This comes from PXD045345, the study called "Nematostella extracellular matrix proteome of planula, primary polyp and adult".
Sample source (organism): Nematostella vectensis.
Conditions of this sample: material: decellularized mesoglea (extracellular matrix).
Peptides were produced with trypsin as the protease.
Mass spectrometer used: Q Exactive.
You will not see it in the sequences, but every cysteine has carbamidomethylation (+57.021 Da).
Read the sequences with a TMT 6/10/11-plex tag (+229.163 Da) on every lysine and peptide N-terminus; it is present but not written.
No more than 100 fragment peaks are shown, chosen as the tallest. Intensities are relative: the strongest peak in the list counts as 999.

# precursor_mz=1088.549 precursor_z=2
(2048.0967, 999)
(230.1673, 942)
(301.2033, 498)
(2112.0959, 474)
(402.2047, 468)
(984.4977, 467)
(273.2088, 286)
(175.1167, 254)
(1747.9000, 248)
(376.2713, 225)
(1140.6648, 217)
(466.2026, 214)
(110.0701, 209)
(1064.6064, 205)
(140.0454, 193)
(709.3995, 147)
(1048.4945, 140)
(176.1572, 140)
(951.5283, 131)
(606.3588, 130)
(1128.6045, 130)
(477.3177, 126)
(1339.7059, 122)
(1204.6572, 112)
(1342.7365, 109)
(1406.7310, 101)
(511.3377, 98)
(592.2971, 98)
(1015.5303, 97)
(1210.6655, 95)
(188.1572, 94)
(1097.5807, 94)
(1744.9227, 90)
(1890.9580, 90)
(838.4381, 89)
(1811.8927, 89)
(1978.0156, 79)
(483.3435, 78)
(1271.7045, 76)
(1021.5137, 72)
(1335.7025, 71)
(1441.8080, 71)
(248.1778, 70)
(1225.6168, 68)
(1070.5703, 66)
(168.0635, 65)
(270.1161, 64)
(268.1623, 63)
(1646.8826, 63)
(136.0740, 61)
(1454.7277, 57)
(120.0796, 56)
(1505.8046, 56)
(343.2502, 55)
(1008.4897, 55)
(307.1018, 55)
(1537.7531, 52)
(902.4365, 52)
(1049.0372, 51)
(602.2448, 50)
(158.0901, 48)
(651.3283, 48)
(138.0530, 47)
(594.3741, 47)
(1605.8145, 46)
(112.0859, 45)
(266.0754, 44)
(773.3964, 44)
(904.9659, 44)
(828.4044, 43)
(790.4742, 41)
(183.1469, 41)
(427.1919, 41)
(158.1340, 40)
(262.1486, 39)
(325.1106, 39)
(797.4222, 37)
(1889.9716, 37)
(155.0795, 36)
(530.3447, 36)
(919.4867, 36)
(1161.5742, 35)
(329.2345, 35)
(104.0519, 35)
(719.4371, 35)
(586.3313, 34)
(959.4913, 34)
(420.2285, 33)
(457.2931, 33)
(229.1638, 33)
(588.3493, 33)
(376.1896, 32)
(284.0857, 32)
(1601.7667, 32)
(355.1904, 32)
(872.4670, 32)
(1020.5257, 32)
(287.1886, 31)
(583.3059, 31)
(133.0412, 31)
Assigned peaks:
* 175.1167 = y1
* 262.1486 = y2
* 466.2026 = y4
* 1048.4945 = y10
* 1161.5742 = y11
* 301.2033 = b1
* 511.3377 = b3
* 773.3964 = b5
* 902.4365 = b6
* 1128.6045 = b8
* 158.0901 = y1-NH3
* 402.2047 = y4-CH4SO
* 984.4977 = y10-CH4SO
* 1097.5807 = y11-CH4SO
* 1210.6655 = y12-CH4SO
* 1339.7059 = y13-CH4SO
* 1454.7277 = y14-CH4SO
* 1601.7667 = y15-CH4SO
* 1811.8927 = y17-CH4SO
* 594.3741 = b4-CH4SO
* 709.3995 = b5-CH4SO
* 838.4381 = b6-CH4SO
* 951.5283 = b7-CH4SO
* 1064.6064 = b8-CH4SO
* 273.2088 = a1
* 483.3435 = a3
* 104.0519 = M immonium
* 112.0859 = R-NH3 immonium
* 230.1673 = intact tag
Proposed peptides:
#1 APLM(+15.99)DELLPGLTVDGM(+15.99)SR: 0.90
Modifications: oxidation on M4 and oxidation on M16; Formula: C90[13C]4H159N22[15N]O31S2; Theoretical neutral mass: 2175.1118 Da; Cleavages seen: 9 of 17; Source protein: Coronin (NEMVEDRAFT_v1g206544, A7S473); Residues: 394-411